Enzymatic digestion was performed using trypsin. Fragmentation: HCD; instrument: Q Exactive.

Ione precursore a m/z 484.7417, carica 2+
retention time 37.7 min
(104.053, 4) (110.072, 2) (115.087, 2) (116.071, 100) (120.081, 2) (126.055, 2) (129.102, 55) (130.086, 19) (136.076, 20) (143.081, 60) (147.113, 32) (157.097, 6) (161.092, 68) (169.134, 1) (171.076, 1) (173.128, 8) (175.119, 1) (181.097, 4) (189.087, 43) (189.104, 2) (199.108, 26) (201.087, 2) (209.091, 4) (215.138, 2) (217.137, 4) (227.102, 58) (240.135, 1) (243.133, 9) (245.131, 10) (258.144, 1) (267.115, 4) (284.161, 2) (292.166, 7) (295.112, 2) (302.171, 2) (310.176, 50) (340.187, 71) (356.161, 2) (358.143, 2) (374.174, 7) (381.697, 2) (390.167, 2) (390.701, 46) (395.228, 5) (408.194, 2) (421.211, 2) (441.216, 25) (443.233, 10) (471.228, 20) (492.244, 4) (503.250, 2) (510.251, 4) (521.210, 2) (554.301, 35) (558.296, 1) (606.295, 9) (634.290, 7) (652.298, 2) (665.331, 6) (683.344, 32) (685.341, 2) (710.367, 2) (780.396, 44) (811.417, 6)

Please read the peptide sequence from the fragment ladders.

Precursor (2+) at m/z 484.7417: neutral mass 967.469 Da.

The y ladder begins at 19.018 (water plus a proton) and is read from the C-terminus:
y1 147.113: +128.095 = K
y2 310.176: +163.063 = Y
y3 441.216: +131.040 = M
y4 554.301: +113.085 = L/I
y5 683.344: +129.043 = E
y6 780.396: +97.052 = P
MH+ - last y ion: 188.08 = a gap that may be G + M, or S + T (this step gives no order)

Partial sequence: [188.08]PELMYK. Leu and Ile weigh the same, so both are written L.

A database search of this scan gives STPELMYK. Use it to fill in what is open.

ST weighs 188.080, for the gap of 188.08.
Whole peptide: calculated 967.468 Da, measured 967.469.

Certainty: high
Assigned peaks: 104.053: M immonium, 129.102: y1-H2O, 130.086: y1-NH3, 136.076: Y immonium, 147.113: y1, 161.092: a2, 171.076: b2-H2O, 181.097: internal TP-H2O, 189.087: b2, 199.108: internal TP, 209.091: internal PE-H2O, 215.138: internal EL-CO, 217.137: internal LM-CO, 227.102: internal PE, 243.133: internal EL, 245.131: internal LM, 258.144: a3, 267.115: internal MY-CO, 292.166: y2-H2O, 295.112: internal MY, 310.176: y2, 340.187: internal PEL, 356.161: internal ELM-H2O, 374.174: internal ELM, 381.697: y6-H2O²⁺, 390.701: y6²⁺, 408.194: internal LMY, 441.216: y3, 471.228: internal PELM, 510.251: b5-H2O, 554.301: y4, 634.290: internal PELMY, 665.331: y5-H2O, 683.344: y5, 780.396: y6